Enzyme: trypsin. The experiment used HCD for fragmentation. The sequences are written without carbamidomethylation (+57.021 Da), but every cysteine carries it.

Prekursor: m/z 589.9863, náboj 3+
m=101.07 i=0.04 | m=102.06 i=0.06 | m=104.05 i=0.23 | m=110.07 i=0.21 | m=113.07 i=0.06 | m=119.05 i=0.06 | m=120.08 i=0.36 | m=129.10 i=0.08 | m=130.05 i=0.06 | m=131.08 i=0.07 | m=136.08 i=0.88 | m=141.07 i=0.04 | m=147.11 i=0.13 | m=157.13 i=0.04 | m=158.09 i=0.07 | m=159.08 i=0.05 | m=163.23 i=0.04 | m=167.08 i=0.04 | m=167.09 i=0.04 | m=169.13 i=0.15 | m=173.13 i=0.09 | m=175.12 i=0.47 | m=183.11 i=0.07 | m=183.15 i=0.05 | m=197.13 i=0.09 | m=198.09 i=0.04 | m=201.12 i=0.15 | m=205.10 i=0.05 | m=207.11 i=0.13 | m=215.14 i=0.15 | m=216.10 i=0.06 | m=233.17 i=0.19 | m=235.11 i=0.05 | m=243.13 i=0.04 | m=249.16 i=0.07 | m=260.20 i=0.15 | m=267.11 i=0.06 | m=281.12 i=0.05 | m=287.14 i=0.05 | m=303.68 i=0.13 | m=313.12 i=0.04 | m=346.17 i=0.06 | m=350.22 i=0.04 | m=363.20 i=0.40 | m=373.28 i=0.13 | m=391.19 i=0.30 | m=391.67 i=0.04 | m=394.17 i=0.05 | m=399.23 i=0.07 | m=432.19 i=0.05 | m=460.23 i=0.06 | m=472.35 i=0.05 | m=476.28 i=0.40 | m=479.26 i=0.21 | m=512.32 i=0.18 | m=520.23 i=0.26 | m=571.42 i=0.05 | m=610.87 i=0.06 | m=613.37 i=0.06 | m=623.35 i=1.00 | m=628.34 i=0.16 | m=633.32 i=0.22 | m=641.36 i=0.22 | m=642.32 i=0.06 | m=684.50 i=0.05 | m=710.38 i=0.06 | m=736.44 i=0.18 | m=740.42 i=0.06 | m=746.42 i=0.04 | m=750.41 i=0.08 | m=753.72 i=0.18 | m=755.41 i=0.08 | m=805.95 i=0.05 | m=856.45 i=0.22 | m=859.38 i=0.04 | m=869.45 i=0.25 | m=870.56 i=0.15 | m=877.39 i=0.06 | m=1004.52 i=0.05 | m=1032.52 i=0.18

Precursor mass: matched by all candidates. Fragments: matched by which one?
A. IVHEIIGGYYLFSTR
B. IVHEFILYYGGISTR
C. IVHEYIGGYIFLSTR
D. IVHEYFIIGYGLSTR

Chosen: C (IVHEYIGGYIFLSTR). Matched b and y ions by option: 5 for A, 5 for B, 11 for C and 6 for D.

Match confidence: 0.99
Assignments:
102.06	E immonium
110.07	H immonium
120.08	F immonium
136.08	Y immonium
158.09	y1-NH3
173.13	internal-LS-CO
175.12	y1
183.11	internal-LS-H2O
201.12	internal-LS
267.11	internal-HE
346.17	y3-NH3
350.22	b3
363.20	y3
476.28	y4
479.26	b4
623.35	y5
642.32	b5
736.44	y6
755.41	b6
869.45	b8
1004.52	a9
1032.52	b9